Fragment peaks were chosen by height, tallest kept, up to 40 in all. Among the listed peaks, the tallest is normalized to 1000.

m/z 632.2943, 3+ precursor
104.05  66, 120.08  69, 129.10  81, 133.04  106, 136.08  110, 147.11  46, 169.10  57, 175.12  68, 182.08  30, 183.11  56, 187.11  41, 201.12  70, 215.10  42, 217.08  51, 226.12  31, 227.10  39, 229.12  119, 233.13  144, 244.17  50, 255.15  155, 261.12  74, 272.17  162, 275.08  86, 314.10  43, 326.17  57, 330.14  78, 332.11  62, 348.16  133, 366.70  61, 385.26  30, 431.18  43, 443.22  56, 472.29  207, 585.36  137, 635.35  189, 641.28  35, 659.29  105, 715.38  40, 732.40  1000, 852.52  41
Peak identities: 175.12 is y1 | 272.17 is y2 | 385.26 is y3 | 472.29 is y4 | 635.35 is y5 | 732.40 is y6 | 366.70 is y6 2+ | 229.12 is b2 | 659.29 is b6 | 255.15 is y2-NH3 | 715.38 is y6-NH3 | 641.28 is b6-H2O | 201.12 is a2 | 187.11 is internal DV-CO | 215.10 is internal DV | 217.08 is internal DT | 233.13 is internal PY-CO | 261.12 is internal PY | 275.08 is internal C(cam)N | 314.10 is internal DTD-H2O | 330.14 is internal PYS-H2O | 332.11 is internal DTD | 348.16 is internal PYS | 431.18 is internal DVDT | 104.05 is imm(M) | 133.04 is imm(C(cam)) | 136.08 is imm(Y)
Best match: LDVDTDMC(cam)NVPYSIPR
How sure: 0.99
Runners-up: none
Elemental formula: C80H127N21O28S2
Backbone bonds with an ion: 8 of 15
Source protein: Hedgehog-interacting protein (HHIP, Q96QV1)
Protein's organism: Homo sapiens
Measured neutral mass: 1893.861 Da

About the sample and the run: Organism: Homo sapiens. Recorded for this sample: strain: HUVEC (primary human umbilical vein endothelial cells); material: cell culture supernatant (secretome); treatment: interleukin-1 beta; method: shotgun LC-MS/MS, Q Exactive. The proteins had been digested by trypsin. Note that fragmentation was by HCD.